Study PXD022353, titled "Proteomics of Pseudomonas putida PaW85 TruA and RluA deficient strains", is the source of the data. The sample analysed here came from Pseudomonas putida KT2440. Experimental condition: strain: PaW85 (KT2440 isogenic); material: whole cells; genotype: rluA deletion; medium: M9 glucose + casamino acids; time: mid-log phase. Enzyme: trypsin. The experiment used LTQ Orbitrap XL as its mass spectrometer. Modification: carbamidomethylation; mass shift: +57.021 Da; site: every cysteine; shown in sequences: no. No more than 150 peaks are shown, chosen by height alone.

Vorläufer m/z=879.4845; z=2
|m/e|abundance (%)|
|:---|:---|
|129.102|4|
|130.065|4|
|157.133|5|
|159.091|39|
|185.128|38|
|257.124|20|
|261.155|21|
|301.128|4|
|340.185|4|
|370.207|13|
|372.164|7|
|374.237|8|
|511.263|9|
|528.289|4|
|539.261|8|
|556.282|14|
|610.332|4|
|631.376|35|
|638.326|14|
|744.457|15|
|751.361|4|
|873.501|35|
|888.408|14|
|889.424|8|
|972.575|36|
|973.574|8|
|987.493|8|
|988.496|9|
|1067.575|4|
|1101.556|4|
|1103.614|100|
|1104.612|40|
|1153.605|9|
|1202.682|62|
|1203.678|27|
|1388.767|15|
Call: LAANWVMVELGSLLNK
ID confidence: firm, 99%
Molecular formula: C80H132N20O22S | Calculated mass: 1756.9546 Da | Cleavages seen: 10 of 15 | Protein match: Aspartyl/glutamyl-tRNA(Asn/Gln) amidotransferase subunit B (gatB, Q88PC0) | Residues: 342-357 | Taxon: Pseudomonas putida | Residues the ladder does not order: L1-A2, A3-N4, G11-L13, N15-K16
Assignments:
129.102,y1-H2O
157.133,a2
159.091,immonium W
185.128,b2
257.124,AAN internal
261.155,y2
301.128,NW internal
370.207,b4
372.164,ANW internal
374.237,y3
528.289,a5
539.261,b5-NH3
556.282,b5
631.376,y6
638.326,b6-NH3
744.457,y7
873.501,y8
972.575,y9
973.574,y9 M+1
1103.614,y10
1104.612,y10 M+1
1202.682,y11
1203.678,y11 M+1
1388.767,y12